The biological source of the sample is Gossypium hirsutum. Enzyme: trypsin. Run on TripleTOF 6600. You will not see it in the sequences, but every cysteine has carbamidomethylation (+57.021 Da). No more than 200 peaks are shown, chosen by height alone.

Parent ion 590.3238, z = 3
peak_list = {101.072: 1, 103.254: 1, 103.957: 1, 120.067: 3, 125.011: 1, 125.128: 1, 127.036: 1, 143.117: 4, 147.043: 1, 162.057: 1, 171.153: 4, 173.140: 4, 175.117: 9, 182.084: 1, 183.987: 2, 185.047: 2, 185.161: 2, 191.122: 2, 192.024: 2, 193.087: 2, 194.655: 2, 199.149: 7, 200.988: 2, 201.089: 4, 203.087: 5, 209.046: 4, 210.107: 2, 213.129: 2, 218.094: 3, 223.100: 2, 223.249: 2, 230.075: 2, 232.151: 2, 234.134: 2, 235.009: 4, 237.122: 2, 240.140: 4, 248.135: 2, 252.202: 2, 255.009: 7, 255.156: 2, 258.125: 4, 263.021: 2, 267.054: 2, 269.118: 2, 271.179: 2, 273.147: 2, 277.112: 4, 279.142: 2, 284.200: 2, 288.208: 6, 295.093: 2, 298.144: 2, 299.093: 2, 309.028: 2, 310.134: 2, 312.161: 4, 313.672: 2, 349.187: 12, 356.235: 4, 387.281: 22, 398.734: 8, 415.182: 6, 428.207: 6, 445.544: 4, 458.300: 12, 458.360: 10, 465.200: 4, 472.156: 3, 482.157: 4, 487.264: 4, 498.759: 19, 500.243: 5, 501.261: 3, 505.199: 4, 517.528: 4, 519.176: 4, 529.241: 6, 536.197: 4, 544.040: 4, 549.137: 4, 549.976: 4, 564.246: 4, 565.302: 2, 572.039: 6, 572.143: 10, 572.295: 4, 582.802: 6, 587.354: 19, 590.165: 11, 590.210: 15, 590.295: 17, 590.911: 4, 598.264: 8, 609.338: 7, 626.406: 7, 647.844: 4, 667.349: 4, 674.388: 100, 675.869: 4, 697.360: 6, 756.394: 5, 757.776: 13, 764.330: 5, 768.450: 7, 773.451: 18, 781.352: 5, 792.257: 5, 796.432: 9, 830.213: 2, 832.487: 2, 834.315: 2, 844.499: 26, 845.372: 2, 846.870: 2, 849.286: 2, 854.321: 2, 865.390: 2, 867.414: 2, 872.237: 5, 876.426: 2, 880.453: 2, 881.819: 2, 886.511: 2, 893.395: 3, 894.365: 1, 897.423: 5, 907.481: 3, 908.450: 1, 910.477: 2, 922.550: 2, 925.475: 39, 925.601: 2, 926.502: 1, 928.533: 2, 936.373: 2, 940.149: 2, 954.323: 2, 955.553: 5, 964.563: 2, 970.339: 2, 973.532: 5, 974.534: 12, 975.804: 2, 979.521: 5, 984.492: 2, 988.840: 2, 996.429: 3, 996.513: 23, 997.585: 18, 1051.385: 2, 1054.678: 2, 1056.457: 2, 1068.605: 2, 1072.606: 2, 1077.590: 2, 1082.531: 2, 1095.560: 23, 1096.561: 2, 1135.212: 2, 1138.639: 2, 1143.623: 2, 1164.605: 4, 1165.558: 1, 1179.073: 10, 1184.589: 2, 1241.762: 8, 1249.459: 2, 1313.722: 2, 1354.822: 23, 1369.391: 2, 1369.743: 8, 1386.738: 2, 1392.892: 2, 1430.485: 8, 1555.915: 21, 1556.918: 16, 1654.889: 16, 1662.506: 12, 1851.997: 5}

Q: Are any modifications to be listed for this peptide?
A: None to report.

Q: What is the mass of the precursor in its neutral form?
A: 1767.950 Da = 3 × (m/z − 1.00728).

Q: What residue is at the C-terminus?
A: R = arginine.

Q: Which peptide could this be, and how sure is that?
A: VVGQNQAVEAVSEAVLR
How sure: confident, 99%

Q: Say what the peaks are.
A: Imm-Q = 101.07, y1 = 175.12, y2-NH3 = 271.18, y2 = 288.21, y4 = 458.30, y9 2+ = 487.26, y5 = 587.35, y6 = 674.39, b7 = 697.36, y7 = 773.45, b8 = 796.43, y8 = 844.50, b9-H2O = 907.48, b9-NH3 = 908.45, b9 = 925.48, y9 = 973.53, b10 = 996.51, y10 = 1072.61, b11-H2O = 1077.59, b11 = 1095.56, b11 iso1 = 1096.56, y11 = 1143.62, b12-H2O = 1164.61

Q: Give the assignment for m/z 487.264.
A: m/z 487.264: y9 2+, the last 9 residues (EAVSEAVLR), charge 2+.

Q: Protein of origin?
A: Chaperone protein ClpB1 (LOC107941442, A0A1U8MUJ9), residues 570 to 586.

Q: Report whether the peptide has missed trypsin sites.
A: There are none.

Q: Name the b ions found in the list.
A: b7, b8, b9, b10 and b11.